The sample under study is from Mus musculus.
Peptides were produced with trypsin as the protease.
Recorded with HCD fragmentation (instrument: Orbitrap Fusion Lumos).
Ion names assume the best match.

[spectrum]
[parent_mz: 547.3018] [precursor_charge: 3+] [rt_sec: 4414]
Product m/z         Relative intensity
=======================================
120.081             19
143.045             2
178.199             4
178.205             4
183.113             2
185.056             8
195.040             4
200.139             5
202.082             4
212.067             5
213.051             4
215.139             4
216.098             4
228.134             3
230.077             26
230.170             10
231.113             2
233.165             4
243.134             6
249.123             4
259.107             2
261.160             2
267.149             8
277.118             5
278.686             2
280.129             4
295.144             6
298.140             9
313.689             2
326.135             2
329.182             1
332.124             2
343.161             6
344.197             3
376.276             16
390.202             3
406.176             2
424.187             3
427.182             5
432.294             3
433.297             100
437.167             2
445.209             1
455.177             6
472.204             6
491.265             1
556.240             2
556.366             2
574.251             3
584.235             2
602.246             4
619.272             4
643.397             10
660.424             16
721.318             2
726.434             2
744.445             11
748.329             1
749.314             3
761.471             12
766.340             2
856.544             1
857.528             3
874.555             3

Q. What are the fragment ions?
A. imm(F) 120.081, internal-NL-CO 200.139, a2 202.082, b2-H2O 212.067, b2-NH3 213.051, internal-LT 215.139, internal-TN 216.098, internal-NL 228.134, b2 230.077, whole tag 230.170, internal-FL-CO 233.165, internal-LE 243.134, internal-EF-CO 249.123, internal-EF-H2O 259.107, internal-FL 261.160, internal-FF-CO 267.149, internal-EF 277.118, internal-FF 295.144, b3-NH3 326.135, internal-LTN 329.182, b3 343.161, y1 376.276, internal-LEF 390.202, internal-EFF-H2O 406.176, internal-EFF 424.187, y2 433.297, b4-NH3 455.177, b4 472.204, b5-NH3 602.246, b5 619.272, y4-NH3 643.397, y4 660.424, y5-NH3 744.445, b6-H2O 748.329, b6-NH3 749.314, y5 761.471, b6 766.340, y6-H2O 856.544, y6-NH3 857.528, y6 874.555

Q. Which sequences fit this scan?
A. DNLEFFLTNLGK[TMT6plex]
Confidence: 0.99

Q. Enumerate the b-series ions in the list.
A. b2, b3, b4, b5 and b6.

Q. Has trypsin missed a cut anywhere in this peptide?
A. Missed cleavages: none.

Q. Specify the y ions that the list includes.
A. y1, y2, y4, y5 and y6.